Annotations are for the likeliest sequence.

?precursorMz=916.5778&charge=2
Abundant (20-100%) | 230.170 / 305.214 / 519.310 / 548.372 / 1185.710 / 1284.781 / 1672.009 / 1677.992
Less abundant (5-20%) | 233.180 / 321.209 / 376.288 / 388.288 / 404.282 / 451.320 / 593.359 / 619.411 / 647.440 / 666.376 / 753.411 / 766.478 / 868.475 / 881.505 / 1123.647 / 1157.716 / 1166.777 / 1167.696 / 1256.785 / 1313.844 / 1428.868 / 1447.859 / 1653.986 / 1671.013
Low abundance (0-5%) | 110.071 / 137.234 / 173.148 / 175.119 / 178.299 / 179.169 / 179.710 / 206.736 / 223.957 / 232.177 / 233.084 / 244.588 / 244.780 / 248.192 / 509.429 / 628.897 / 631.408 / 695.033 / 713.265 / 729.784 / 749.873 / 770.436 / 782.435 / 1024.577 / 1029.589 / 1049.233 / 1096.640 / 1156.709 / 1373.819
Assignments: y2 (548.372), b6 (1284.781), b5 (1185.710), b2 (519.310), intact tag (305.214), b1 (404.282), a5 (1157.716), y6 (1313.844), y7 (1428.868), y1 (451.320), y3 (647.440), a6 (1256.785), b5++ (593.359), a1 (376.288), int FSK(+304.21)V (766.478), b3 (666.376), b4 (753.411), b5-H2O (1167.696), int SK(+304.21)V (619.411), y5 (1166.777), int DFSK(+304.21) (782.435)
Candidates, best first:
1. (+304.21)-VDFSK(+304.21)VPK(+304.21) | 0.99
Error: +1.2 ppm | Backbone bonds with an ion: 7 of 7 | Species: Mus musculus | Order not shown by the fragments: none

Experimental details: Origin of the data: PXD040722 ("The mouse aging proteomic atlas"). The sample was taken from Mus musculus. Conditions of this sample: strain: C57BL/6J; genotype: wild type; mixed in run: ages 6, 15, 24 and 30 months. Cleaved with trypsin. Acquired on Orbitrap Fusion Lumos.